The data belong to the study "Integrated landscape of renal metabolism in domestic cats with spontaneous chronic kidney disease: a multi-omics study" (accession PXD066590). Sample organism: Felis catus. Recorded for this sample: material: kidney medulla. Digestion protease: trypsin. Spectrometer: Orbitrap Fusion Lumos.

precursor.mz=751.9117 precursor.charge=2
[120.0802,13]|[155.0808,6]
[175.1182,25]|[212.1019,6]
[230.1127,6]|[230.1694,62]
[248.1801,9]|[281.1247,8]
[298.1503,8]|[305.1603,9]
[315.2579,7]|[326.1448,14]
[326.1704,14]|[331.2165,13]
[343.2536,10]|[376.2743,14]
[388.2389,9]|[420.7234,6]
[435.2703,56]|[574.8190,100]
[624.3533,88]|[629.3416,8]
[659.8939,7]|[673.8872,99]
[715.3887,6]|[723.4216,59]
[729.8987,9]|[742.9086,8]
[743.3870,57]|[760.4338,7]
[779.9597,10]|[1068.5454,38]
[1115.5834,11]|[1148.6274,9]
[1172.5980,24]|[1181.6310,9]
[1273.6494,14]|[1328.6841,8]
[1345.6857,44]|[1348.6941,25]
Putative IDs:
#1 [TMT6plex]-TGPSGNPLDLFR | 0.99
Modified residues: a TMT 6/10/11-plex tag on the N-terminus
Intensity explained: 40%
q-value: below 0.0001
Protein match: Major facilitator superfamily (MFS) profile domain-containing protein (SLC22A13, A0ABI7WP16)
Position in protein: 315-326
Species: Felis catus
Residues the ladder does not order: P3-G5, P7-D9
Annotation: 120.08 (F immonium), 175.12 (y1), 230.17 (whole tag), 305.16 (y2-17), 326.17 (internal PLD), 331.22 (b1), 388.24 (b2), 435.27 (y3), 629.34 (b5), 715.39 (a6), 742.91 (prec-18^2), 743.39 (b6), 760.43 (y6), 1068.55 (b9), 1115.58 (y10), 1172.60 (y11), 1181.63 (b10), 1328.68 (b11)